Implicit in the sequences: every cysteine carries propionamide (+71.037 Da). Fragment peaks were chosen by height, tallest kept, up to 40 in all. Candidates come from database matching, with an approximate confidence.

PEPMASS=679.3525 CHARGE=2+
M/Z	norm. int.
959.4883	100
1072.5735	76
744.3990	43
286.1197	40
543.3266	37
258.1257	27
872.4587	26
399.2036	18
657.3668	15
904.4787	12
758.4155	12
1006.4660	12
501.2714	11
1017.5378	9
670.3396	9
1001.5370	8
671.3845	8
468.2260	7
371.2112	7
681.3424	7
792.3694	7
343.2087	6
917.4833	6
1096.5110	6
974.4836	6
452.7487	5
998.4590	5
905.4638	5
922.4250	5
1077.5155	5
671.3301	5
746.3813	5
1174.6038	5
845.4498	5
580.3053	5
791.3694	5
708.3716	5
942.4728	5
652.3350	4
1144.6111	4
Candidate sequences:
1) (fo)-WALSQSNPSALR, probability 85%
Modifications: formylation on the N-terminus | Precursor error: +8.7 ppm | Share of listed intensity explained: 70% | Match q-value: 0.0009 | Precursor neutral mass: 1356.690 Da
Fragment assignments: a2 (258.1257); b2 (286.1197); a3 (371.2112); b3 (399.2036); b4-H2O (468.2260); y5 (543.3266); y6 (657.3668); p-H2O++ (670.3396); y7 (744.3990); y8 (872.4587); y9-NH3 (942.4728); y9 (959.4883); y10 (1072.5735)

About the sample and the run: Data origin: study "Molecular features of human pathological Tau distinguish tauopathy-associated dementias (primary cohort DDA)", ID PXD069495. Source organism: Homo sapiens. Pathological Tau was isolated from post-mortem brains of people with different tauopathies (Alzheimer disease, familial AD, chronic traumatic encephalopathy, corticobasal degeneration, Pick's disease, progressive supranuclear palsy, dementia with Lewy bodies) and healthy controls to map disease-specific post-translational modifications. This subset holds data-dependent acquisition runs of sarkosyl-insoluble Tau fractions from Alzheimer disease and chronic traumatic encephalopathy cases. Cortex homogenised, sarkosyl-insoluble fraction isolated by ultracentrifugation, FASP trypsin digestion with acrylamide alkylation, C18 desalting; nanoElute C18 90 min gradient on timsTOF Pro in DDA-PASEF mode. Sample details: material: cerebral cortex; clinical group: chronic traumatic encephalopathy; extract: sarkosyl-insoluble fraction. Digest: trypsin. Recorded on timsTOF Pro.